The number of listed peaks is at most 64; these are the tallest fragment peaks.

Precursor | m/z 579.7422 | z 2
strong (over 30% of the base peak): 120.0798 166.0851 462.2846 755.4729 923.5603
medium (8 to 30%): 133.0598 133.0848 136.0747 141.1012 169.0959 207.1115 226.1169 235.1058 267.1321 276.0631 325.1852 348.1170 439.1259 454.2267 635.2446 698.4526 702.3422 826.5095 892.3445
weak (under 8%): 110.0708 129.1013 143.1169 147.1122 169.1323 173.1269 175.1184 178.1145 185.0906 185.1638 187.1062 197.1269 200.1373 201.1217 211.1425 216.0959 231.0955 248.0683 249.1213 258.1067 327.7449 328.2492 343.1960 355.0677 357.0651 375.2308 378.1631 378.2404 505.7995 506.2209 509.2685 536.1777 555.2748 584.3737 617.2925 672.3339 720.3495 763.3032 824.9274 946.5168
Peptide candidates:
#1 DC[+57.0215]YPVQETF, 99%
Modifications: carbamidomethylation on C2; Formula: C51H71N11O18S; Calculated mass: 1157.4699 Da; Error: -0.1 ppm; Share of listed intensity explained: 35%; Backbone bonds with an ion: 7 of 8; Precursor neutral mass: 1157.470 Da; Residues whose order the peaks leave open: D1-C2
Fragment assignments:
  120.08 imm F
  136.07 imm Y
  166.09 y1
  248.07 a2
  249.12 y2-H2O
  267.13 y2
  276.06 b2
  325.19 internal PVQ
  378.16 y3-H2O
  439.13 b3
  454.23 internal PVQE
  506.22 y4-H2O
  536.18 b4
  555.27 internal PVQET
  635.24 b5
  702.34 y6-H2O
  720.35 y6
  763.30 b6
  892.34 b7

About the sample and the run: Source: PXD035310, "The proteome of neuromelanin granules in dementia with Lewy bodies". The origin of the sample is Homo sapiens. Proteolysis: trypsin. Data were collected with HCD fragmentation on Orbitrap Fusion Lumos.